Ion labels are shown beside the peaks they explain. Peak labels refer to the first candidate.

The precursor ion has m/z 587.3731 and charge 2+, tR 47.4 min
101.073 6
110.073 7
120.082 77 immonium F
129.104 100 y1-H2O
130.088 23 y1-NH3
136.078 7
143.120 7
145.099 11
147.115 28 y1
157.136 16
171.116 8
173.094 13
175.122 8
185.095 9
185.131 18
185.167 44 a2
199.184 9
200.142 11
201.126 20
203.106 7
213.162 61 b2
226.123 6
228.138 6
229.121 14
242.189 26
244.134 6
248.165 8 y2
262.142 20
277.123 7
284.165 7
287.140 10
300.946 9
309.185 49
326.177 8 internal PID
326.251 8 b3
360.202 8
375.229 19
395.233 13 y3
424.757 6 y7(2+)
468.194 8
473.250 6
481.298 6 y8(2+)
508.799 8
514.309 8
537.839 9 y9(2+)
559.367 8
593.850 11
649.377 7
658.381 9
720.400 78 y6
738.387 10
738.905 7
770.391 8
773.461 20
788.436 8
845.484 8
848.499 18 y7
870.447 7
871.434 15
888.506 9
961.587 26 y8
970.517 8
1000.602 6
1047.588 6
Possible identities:
1. VLLKPIDFTK [0.99]
Modified residues: none
Error: +12.6 ppm
Source protein: Rhodanese-like domain-containing protein (KII88_07230, A0AB35G067)
Residues: 34-43
Species: Leuconostoc gelidum
Specificity: one end was not made by the enzyme
Stretches of unproven order: P5-D7

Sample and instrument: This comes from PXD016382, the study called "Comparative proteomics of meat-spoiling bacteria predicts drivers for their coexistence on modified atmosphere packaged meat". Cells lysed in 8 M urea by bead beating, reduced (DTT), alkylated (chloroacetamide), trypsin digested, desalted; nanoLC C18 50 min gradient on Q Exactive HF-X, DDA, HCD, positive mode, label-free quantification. Recorded for this sample: material: bacterial cells; medium: meat simulation medium; time: exponential growth phase. The peptides come from proteins digested with trypsin. Fragmentation was carried out by HCD, with Q Exactive HF-X as the instrument.